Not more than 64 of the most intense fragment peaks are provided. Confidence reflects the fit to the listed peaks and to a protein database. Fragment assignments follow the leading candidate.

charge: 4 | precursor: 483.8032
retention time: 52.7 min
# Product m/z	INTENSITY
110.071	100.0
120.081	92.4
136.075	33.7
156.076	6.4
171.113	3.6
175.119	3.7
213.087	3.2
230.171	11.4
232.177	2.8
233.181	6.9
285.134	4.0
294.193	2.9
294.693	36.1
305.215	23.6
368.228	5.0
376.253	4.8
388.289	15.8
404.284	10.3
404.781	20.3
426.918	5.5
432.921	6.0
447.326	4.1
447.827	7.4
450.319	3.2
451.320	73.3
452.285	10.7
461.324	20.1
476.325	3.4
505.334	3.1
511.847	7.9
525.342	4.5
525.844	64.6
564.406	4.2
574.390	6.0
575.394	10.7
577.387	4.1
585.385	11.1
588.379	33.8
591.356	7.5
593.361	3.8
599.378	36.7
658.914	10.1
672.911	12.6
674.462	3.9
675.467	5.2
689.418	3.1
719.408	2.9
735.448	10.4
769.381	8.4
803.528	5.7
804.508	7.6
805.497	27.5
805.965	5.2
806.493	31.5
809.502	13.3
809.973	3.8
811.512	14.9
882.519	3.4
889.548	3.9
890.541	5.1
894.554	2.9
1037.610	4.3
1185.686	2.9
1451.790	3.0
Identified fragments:
110.071  imm. H
120.081  imm. F
285.134  int(FH)
294.693  y2²⁺
305.215  whole tag
368.228  y3²⁺
376.253  b1
404.781  b2²⁺
451.320  y1
461.324  b3²⁺
525.844  b4²⁺
588.379  y2
599.378  b5²⁺
672.911  b6²⁺
735.448  y3
882.519  y4
Peptide matches: {"[+304.2071]-AK[+304.2071]LEFFHK[+304.2071]": "99%"}
Theoretical neutral mass: 1931.1814 Da | Precursor error: +1.2 ppm | Taxon: Homo sapiens | Measured neutral mass: 1931.184 Da | Order not shown by the fragments: none

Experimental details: Biological source: Homo sapiens. Experimental condition: material: cells. The proteins had been digested by trypsin. Method used for fragmentation: HCD.